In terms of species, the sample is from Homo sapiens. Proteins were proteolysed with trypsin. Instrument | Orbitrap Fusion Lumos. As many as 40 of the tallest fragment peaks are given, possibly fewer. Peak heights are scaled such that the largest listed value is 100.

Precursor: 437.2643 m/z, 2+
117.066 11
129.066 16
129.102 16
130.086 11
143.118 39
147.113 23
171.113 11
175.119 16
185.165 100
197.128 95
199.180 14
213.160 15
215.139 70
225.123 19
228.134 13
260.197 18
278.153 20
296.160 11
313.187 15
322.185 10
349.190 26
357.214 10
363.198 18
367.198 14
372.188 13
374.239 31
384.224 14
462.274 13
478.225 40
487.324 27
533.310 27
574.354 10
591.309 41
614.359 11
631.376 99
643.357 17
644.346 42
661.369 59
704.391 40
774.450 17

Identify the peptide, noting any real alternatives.
1) VIQALAMK: near certain, 99%

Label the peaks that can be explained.
129.102 y1-H2O
130.086 y1-NH3
147.113 y1
185.165 a2
213.160 b2
278.153 y2
313.187 IQA internal
349.190 y3
384.224 QALA internal
462.274 y4
533.310 y5
644.346 y6-NH3
661.369 y6
774.450 y7
Probably mixed in: GLLLDTSR [z=2] - b2 171.113, y1 175.119, y3 363.198, y4 478.225, y5 591.309, y6 704.391